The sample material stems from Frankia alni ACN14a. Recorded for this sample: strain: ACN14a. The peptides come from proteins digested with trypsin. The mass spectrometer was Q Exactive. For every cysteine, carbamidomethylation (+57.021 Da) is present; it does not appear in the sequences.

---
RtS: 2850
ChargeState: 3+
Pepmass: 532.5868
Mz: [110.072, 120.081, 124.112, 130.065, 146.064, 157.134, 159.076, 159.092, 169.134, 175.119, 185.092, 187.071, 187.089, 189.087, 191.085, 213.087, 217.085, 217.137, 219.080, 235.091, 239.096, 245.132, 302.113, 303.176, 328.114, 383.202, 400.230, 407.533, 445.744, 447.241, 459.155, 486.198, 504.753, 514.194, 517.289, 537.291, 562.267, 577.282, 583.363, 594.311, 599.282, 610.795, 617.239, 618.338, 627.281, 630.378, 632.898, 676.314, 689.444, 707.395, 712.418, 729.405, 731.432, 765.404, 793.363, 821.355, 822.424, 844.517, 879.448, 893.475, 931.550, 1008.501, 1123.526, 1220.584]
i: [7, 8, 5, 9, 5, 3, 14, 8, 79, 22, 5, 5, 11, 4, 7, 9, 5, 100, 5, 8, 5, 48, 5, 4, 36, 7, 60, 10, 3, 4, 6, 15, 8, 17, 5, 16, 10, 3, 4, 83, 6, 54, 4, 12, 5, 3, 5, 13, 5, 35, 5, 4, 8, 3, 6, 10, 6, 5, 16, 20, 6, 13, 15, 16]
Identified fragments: y1 +R 175.119, y2 +Q 303.176, y3 +P 400.230, y4 +H 537.291, y5 +G 594.311, y6 +I 707.395, y7 +W 893.475, y7(2+) 447.241, y8 +D 1008.501, y8(2+) 504.753, y9 +D 1123.526, y9(2+) 562.267, y10 +P 1220.584, y10(2+) 610.795, y10(3+) 407.533, y11(2+) +M 676.314, b2 +IM 245.132, y3-NH3 383.202, y5-NH3 577.282, a2 217.137, PD-CO internal 185.092, PD internal 213.087, DW internal 302.113, PDD internal 328.114, MPDD internal 459.155, PDDW internal 514.194, PDDWI internal 627.281, imm H 110.072, imm W 159.092
Candidate sequences: {"IMMPDDWIGHPQR": 0.99}
Modifications: none; Chemical formula: C70H106N20O19S2; Theoretical neutral mass: 1594.7385 Da; Precursor error: +0.1 ppm; Matched intensity: 68%; Source protein: NADH-quinone oxidoreductase subunit C (nuoC, Q0RRW6); Species: Frankia alni; Observed mass: 1594.739 Da